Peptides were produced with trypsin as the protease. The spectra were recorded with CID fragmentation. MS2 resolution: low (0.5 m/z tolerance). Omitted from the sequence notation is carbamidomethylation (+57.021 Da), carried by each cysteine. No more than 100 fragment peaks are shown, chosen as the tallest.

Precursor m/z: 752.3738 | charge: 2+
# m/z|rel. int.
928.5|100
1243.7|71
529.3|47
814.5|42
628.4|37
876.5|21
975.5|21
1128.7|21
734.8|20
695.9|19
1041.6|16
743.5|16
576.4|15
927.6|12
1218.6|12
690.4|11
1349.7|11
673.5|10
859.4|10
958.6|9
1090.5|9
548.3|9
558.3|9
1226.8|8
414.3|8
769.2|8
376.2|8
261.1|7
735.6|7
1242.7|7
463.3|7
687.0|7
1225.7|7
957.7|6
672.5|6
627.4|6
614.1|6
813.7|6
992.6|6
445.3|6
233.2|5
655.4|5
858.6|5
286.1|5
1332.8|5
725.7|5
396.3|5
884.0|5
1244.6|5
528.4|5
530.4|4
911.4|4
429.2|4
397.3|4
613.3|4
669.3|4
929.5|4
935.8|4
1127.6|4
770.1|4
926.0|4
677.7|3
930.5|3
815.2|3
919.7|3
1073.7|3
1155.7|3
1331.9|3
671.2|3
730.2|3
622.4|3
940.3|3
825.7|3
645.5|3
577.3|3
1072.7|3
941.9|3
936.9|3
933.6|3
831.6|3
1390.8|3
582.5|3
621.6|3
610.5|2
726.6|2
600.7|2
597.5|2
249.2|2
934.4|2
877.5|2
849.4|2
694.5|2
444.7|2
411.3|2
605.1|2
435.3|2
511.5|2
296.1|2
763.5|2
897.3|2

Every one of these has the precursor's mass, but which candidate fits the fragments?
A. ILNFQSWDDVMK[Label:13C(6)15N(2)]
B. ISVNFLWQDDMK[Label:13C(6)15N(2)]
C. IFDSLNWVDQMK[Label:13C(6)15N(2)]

Candidate C. Count of matched b and y ions: 7 for A, 7 for B and 22 for C.

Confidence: near certain
Fragment matches: a2 (233.2), b2 (261.1), b3 (376.2), y3-H2O (396.3), y3 (414.3), a4 (435.3), b4-H2O (445.3), b4 (463.3), y4 (529.3), y4+i (530.4), a5 (548.3), b5-H2O (558.3), b5 (576.4), b5+i (577.3), y5-H2O (610.5), y10²⁺ (622.4), y5 (628.4), b6-H2O (672.5), b6-NH3 (673.5), b6 (690.4), y11²⁺ (695.9), parent-H2O²⁺ (743.5), y6 (814.5), b7-H2O (858.6), b7-NH3 (859.4), b7 (876.5), b7+i (877.5), y7 (928.5), y7+i (929.5), b8-NH3 (958.6), b8 (975.5), y8 (1041.6), b9-H2O (1072.7), b9-NH3 (1073.7), b9 (1090.5), y9 (1128.7), b10 (1218.6), y10-H2O (1225.7), y10 (1243.7), y10+i (1244.6), b11-NH3 (1332.8), b11 (1349.7), y11 (1390.8)